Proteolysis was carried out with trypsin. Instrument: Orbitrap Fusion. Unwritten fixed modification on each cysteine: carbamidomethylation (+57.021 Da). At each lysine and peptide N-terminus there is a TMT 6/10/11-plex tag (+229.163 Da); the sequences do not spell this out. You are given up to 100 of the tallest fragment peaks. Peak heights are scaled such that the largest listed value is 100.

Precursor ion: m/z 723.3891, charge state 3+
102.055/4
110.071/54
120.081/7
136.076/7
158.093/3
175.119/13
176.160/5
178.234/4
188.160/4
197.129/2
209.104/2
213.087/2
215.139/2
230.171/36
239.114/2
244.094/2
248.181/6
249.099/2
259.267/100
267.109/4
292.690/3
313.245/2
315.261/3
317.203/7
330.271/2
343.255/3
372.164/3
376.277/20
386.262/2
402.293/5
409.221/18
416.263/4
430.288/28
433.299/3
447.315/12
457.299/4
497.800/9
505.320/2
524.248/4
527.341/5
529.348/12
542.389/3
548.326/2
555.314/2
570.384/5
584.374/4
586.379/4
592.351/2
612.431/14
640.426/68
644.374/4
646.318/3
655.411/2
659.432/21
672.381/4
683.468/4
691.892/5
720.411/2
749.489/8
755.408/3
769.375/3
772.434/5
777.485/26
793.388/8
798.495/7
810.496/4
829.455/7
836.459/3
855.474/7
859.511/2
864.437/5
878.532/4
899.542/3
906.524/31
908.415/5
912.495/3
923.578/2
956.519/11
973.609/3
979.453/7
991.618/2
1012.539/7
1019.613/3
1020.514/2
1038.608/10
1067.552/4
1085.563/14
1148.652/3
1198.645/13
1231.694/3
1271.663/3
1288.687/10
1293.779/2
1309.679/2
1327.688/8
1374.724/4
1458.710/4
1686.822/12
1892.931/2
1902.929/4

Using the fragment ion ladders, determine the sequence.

The neutral mass is 2167.145 Da for the 3+ precursor at m/z 723.3891.

The y series goes from the C-terminus, and its starting value is water plus a proton (19.018):
y1 175.119: +156.101 = R
y? 416.263: +241.144 = a gap that may be L/I + Q (this step gives no order)
y? 529.348: +113.085 = L/I
y? 644.374: +115.026 = D
y? 772.434: +128.060 = Q
y? 1020.514: +248.080 = a gap that may be M(+15.99) + T (this step gives no order)
What remains between the final y ion and the whole peptide (MH+)? 1147.64 = an open gap

For the b series, read from the N-terminus and start from a proton (1.007):
b1 317.203: +316.196 = S with the terminal +229.16
b2 430.288: +113.085 = L/I
b3 527.341: +97.053 = P
b4 640.426: +113.085 = L/I
b5 777.485: +137.059 = H
b6 906.524: +129.039 = E
b7 1019.613: +113.089 = L/I
b8 1148.652: +129.039 = E

Reading, N- to C-terminus: SLPLHELE[248.080]QDL[241.144]R (unresolved stretches are given as masses). L = Leu or Ile.

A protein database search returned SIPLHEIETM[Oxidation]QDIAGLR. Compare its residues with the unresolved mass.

TM[Oxidation] weighs 248.083, for the gap of 248.080.
AGL weighs 241.143, for the gap of 241.144.
Peptide mass: 2167.151 Da (calculated).

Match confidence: confident
Labelled peaks: 640.426: b4 | 110.071: imm. H | 230.171: tag ion | 906.524: b6 | 430.288: b2 | 777.485: b5 | 612.431: a4 | 1085.563: y10-CH4SO | 1198.645: y11-CH4SO | 175.119: y1 | 529.348: y5 | 956.519: y9-CH4SO | 1327.688: y12-CH4SO | 749.489: a5 | 317.203: b1 | 855.474: y8-CH4SO | 527.341: b3 | 772.434: y7 | 402.293: a2 | 878.532: a6 | 416.263: y4 | 102.055: imm. E | 644.374: y6 | 1019.613: b7 | 1231.694: b9-H2O | 755.408: y7-NH3 | 158.093: y1-NH3 | 1148.652: b8 | 991.618: a7 | 1020.514: y9